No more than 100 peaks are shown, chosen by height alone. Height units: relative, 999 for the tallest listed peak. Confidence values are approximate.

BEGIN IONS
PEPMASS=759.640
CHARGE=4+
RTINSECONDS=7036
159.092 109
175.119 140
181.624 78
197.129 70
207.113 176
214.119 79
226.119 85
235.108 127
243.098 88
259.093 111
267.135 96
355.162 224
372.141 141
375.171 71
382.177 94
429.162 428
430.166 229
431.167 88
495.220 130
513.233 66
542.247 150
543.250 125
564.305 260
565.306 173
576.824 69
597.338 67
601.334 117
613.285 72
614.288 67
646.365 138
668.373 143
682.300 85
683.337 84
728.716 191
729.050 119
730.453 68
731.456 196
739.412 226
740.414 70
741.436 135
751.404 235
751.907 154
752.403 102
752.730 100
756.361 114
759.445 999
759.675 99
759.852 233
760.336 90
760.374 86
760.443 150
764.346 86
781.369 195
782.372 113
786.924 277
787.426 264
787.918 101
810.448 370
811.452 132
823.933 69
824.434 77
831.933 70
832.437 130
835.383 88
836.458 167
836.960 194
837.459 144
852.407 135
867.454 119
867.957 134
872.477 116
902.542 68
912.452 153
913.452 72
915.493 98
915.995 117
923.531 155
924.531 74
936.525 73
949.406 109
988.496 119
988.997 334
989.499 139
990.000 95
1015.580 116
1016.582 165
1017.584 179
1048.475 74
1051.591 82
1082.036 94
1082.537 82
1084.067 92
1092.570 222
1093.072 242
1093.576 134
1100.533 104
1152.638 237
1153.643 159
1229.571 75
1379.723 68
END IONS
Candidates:
* SFFWNVAPGAESAVASYVTQLAAAEALHK, probability 99%
Modified residues: none
Explained intensity: 43%
Bond coverage: 16 of 28
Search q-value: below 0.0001
Stretches of unproven order: S1-F2, W4-N5, P8-E11, S12-A13, S16-V18, E25-K29
Explained peaks:
W immonium	159.09
a2+	207.11
AAA internal	214.12
APG internal	226.12
b2+	235.11
PGAE internal	355.16
b3+	382.18
PGAESA internal	513.23
y11++	576.82
y5+	597.34
y6+	668.37
b5+	682.30
y22+++	728.72
y22+++ M+1	729.05
y7+	739.41
y7+ M+1	740.41
y14++	751.40
y14++ M+1	751.91
y14++ M+2	752.40
b6-NH3+	764.35
b6+	781.37
b6+ M+1	782.37
y15++	786.92
y15++ M+1	787.43
y8+	810.45
y8+ M+1	811.45
b7-NH3+	835.38
y16++	836.46
y16++ M+1	836.96
y16++ M+2	837.46
b7+	852.41
y18++	915.49
y18++ M+1	916.00
y9+	923.53
y9+ M+1	924.53
y10+	1051.59
y22++	1092.57
y22++ M+1	1093.07
y22++ M+2	1093.58
y11+	1152.64
y11+ M+1	1153.64

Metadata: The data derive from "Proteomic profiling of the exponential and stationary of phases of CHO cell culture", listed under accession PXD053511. Organism: Cricetulus griseus. Cells treated briefly with cycloheximide, pelleted, RIPA lysis with sonication, semi-automated SP3 tryptic digestion; nano-LC C18 (50 cm PepMap) 140 min gradient, Orbitrap Eclipse positive-mode DDA with HCD, Orbitrap MS2. Sample details: strain: CHO-K1GS (non-antibody producing); material: cell pellet; medium: CD FortiCHO with 4 mM L-glutamine; treatment: cycloheximide before harvest; dose: 100 µg/ml for 5 min; time: 96 h (exponential phase). Digested with trypsin. Measured on Orbitrap Eclipse (HCD).